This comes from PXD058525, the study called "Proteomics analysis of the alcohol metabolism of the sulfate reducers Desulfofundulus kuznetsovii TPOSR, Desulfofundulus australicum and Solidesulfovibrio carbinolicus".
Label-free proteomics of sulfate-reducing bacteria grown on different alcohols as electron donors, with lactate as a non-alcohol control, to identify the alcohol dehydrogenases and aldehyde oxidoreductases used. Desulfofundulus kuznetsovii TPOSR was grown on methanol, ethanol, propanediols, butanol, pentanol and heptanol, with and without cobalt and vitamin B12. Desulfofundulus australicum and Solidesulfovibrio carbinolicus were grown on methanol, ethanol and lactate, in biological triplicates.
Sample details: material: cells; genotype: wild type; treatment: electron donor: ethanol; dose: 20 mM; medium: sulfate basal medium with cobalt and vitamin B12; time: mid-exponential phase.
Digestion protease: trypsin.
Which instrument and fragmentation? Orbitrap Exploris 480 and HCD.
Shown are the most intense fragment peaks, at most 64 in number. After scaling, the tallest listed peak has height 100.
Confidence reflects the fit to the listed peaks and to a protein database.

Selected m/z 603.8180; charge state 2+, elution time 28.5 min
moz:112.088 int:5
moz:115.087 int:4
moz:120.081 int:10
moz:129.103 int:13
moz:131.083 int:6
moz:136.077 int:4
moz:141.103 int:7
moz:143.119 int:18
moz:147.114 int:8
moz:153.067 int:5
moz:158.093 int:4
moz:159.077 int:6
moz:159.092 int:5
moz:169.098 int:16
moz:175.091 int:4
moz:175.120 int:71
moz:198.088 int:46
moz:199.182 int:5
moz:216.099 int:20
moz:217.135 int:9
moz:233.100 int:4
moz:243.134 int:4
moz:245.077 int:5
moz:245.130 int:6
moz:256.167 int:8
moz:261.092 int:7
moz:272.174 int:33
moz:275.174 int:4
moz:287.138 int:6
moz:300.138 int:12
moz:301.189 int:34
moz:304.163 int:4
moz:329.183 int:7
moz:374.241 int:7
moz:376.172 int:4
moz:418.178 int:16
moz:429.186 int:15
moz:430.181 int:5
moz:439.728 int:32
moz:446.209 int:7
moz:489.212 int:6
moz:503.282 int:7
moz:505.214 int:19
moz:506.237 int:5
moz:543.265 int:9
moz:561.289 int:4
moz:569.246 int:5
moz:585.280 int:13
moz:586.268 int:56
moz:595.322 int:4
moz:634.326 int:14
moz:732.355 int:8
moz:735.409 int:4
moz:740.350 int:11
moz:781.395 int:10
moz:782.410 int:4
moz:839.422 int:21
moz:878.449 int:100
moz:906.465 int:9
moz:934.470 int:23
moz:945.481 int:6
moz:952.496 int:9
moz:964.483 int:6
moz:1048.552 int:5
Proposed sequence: ASGLPFMEVQK, confident, 99%
Chemical formula: C54H87N13O16S
Intensity explained: 42%
Backbone bonds with an ion: 9 of 10
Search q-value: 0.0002
Observed mass: 1205.621 Da
Annotated peaks: 147.114: y1, 275.174: y2, 374.241: y3, 503.282: y4, 634.326: y5, 781.395: y6, 878.449: y7, 439.728: y7++, 1048.552: y9, 159.077: b2, 216.099: b3, 329.183: b4, 129.103: y1-H2O, 198.088: b3-H2O, 131.083: a2, 301.189: a4, 376.172: internal PFM, 505.214: internal PFME, 120.081: Imm-F